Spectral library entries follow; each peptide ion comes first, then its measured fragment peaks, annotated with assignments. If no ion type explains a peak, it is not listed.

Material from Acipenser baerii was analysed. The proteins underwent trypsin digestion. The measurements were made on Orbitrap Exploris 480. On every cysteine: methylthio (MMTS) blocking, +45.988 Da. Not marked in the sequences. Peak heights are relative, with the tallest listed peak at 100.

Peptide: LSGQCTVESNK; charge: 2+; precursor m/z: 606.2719
826.340 100 [y7+]; 1098.455 81 [y10+]; 1011.423 79 [y9+]; 173.129 59 [a2+]; 201.123 45 [b2+]; 677.349 41 [y6+]; 477.230 40 [y4+]; 101.071 37 [immonium Q]
348.187 31 [y3+]; 576.299 31 [y5+]; 147.113 19 [y1+]; 186.087 18 [GQ internal]; 261.154 17 [y2+]; 459.218 16 [y4-H2O+]; 1080.446 15 [y10-H2O+]; 954.408 14 [y8+]
229.119 14 [VE internal]; 145.061 13 [SG internal]; 936.394 13 [y8-H2O+]; 273.120 12 [SGQ internal]; 183.113 8 [b2-H2O+]; 240.135 7 [b3-H2O+]; 244.130 6 [y2-NH3+]; 386.200 5 [b4+]
Match probability: 99%